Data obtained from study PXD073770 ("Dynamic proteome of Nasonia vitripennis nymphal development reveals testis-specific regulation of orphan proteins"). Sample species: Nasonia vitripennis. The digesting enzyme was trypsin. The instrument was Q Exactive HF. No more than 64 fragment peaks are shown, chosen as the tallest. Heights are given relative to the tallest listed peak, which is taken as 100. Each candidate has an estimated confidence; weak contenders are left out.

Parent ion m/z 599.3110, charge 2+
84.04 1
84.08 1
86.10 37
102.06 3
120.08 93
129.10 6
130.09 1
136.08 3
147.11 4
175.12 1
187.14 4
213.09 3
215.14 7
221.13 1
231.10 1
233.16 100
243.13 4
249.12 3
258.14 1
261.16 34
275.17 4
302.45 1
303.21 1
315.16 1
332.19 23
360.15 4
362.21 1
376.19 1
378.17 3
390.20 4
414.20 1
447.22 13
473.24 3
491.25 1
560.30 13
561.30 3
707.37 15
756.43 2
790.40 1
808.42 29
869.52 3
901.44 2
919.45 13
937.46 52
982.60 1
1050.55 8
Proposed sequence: FLETFLDGQK
ID confidence: 99%
Close rivals: -
Precursor mass error: -0.2 ppm
Backbone bonds with an ion: 9 of 9
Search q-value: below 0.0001
Fragment annotation: 147.11 is y1; 275.17 is y2; 332.19 is y3; 447.22 is y4; 560.30 is y5; 707.37 is y6; 808.42 is y7; 937.46 is y8; 1050.55 is y9; 261.16 is b2; 390.20 is b3; 491.25 is b4; 129.10 is y1-H2O; 130.09 is y1-NH3; 258.14 is y2-NH3; 315.16 is y3-NH3; 790.40 is y7-H2O; 919.45 is y8-H2O; 473.24 is b4-H2O; 233.16 is a2; 362.21 is a3; 213.09 is internal ET-H2O; 215.14 is internal LE-CO; 221.13 is internal TF-CO; 231.10 is internal ET; 243.13 is internal LE; 249.12 is internal TF; 360.15 is internal ETF-H2O; 376.19 is internal FLD; 378.17 is internal ETF; 414.20 is internal LDGQ; 84.04 is immonium E-H2O; 84.08 is immonium K-NH3; 86.10 is immonium L/I; 102.06 is immonium E; 120.08 is immonium F